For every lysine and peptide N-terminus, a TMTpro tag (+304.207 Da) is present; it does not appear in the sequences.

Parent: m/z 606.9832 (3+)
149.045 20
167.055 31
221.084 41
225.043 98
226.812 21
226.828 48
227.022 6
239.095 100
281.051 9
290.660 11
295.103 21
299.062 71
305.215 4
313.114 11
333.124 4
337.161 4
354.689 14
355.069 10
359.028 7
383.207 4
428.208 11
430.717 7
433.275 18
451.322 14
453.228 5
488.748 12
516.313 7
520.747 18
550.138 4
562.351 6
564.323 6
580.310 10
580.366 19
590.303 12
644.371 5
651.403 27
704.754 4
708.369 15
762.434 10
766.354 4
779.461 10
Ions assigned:
- 451.322: y1
- 580.366: y2
- 651.403: y3
- 779.461: y4
- 433.275: b1
- 580.310: b2
- 708.369: b3
- 562.351: y2-H2O
- 762.434: y4-NH3
- 516.313: b2-CH4SO
- 644.371: b3-CH4SO
- 305.215: tag ion
Rank 1: QM(ox)QM(ox)NAQAEK
Estimated confidence: 99%
Lower-ranked matches: none
Modifications: oxidation on M2 and oxidation on M4; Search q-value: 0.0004; Observed mass: 1817.928 Da; Order not shown by the fragments: M4-A6

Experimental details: Peptides were generated by digestion with trypsin. Acquisition was done on Orbitrap Fusion Lumos.